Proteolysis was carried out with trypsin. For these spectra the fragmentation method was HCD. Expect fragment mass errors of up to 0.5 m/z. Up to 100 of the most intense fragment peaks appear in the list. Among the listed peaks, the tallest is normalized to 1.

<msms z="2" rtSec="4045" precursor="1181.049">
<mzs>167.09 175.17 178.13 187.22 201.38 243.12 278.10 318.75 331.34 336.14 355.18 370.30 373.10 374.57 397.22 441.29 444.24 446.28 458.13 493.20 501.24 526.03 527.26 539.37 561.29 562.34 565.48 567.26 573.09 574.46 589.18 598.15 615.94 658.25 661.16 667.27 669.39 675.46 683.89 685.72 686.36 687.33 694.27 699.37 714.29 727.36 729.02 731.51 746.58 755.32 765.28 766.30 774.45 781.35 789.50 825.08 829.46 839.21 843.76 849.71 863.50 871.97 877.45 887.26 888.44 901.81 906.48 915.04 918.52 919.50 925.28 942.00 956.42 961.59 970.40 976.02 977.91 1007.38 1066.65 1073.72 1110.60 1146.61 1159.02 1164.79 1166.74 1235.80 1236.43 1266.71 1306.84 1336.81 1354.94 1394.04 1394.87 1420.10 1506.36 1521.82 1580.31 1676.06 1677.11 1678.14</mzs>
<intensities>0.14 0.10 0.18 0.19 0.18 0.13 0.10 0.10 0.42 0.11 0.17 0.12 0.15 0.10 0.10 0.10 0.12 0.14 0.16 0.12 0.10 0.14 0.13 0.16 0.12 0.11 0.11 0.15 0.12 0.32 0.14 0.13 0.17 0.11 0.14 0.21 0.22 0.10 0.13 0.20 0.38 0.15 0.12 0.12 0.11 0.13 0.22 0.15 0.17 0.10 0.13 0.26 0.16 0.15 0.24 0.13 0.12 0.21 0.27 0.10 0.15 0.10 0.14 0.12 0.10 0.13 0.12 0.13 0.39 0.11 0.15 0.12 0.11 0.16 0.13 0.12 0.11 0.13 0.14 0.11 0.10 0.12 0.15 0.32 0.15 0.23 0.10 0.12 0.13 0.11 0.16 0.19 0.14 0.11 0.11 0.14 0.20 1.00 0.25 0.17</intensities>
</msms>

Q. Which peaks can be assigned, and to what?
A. 175.17 is y1 | 331.34 is y3 | 446.28 is y4 | 574.46 is y6 | 675.46 is y7 | 789.50 is y8 | 918.52 is y9 | 1164.79 is y11 | 1235.80 is y12 | 1336.81 is y13 | 1521.82 is y15 | 1676.06 is y17 | 201.38 is b2 | 686.36 is b7 | 539.37 is b6-H2O | 687.33 is b7 iso1 | 919.50 is y9 iso1 | 1677.11 is y17 iso1

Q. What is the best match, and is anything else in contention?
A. EALEGGEPGQGTAFVENTGADGVR
Reliability: firm
Other candidates: none